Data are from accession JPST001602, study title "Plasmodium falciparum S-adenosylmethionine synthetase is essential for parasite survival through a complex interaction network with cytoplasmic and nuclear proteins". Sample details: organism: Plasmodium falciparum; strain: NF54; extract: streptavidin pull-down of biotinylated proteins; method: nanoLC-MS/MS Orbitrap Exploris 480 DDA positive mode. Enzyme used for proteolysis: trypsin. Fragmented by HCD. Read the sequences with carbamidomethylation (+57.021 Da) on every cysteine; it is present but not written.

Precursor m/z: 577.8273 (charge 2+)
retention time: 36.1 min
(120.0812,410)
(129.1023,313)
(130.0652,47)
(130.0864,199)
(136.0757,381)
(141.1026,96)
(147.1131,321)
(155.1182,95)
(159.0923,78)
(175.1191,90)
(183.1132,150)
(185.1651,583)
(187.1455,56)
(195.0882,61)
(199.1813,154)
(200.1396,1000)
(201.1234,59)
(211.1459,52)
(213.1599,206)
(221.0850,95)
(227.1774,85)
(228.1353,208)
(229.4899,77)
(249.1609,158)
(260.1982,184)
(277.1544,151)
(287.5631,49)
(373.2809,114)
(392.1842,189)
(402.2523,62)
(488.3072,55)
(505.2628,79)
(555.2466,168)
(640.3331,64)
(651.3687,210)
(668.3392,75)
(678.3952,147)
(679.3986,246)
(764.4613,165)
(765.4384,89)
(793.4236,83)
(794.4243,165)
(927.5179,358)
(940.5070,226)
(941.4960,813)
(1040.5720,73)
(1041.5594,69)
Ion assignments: 147.1131 [y1 +K] | 260.1982 [y2 +I] | 373.2809 [y3 +I] | 488.3072 [y4 +D] | 651.3687 [y5 +Y] | 764.4613 [y6 +I] | 927.5179 [y7 +Y] | 228.1353 [b2 +NI] | 129.1023 [y1-H2O] | 130.0864 [y1-NH3] | 200.1396 [a2] | 392.1842 [int IYD] | 505.2628 [int IYDI] | 555.2466 [int YIYD] | 136.0757 [imm. Y]
Leading candidate: NIYIYDIIK
Certainty: 0.99
Elemental formula: C56H87N11O15
Calculated mass: 1153.6383 Da
Precursor error: +1.5 ppm
Cleavages seen: 7 of 8
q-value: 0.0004
Observed mass: 1153.640 Da
Order not shown by the fragments: N1-I2